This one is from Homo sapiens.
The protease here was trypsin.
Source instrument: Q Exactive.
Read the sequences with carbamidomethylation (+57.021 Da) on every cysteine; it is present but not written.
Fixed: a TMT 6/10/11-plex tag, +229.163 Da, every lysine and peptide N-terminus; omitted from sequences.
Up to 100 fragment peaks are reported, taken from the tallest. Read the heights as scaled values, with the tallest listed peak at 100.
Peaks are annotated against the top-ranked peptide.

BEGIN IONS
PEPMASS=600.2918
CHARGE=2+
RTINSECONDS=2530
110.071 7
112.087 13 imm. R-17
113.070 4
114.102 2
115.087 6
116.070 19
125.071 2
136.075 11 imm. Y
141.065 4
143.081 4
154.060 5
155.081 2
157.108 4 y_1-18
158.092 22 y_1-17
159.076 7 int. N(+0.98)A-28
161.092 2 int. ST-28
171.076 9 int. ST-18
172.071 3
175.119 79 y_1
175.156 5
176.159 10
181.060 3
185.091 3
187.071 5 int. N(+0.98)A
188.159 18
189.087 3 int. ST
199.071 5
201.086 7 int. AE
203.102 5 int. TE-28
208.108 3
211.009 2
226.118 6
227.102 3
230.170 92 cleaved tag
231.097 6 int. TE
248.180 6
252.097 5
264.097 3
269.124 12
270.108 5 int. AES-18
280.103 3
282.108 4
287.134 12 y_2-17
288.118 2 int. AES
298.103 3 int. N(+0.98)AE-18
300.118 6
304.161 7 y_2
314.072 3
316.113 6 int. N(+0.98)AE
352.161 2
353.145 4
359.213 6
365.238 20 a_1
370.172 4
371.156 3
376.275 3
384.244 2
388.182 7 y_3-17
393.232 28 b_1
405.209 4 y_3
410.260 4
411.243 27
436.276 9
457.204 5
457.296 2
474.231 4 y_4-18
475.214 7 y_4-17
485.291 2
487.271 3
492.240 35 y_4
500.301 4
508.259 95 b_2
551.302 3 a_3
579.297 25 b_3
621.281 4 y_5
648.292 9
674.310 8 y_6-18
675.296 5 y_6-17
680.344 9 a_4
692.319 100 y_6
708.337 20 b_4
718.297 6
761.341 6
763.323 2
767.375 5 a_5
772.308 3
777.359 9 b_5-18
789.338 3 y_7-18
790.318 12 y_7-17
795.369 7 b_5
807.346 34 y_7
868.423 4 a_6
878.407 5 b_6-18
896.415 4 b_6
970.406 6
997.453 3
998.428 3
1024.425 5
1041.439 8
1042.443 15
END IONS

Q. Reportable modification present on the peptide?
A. Yes, record deamidation on N2.

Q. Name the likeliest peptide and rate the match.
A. YN(+0.98)AESTER
Estimated confidence: confident
Runners-up: nothing close

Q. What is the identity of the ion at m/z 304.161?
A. The ion at m/z 304.161 is y_2, corresponding to the last 2 residues (ER), charge 1+.

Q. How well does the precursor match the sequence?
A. Taking 600.2907 as the calculated m/z, the error equals +1.8 ppm.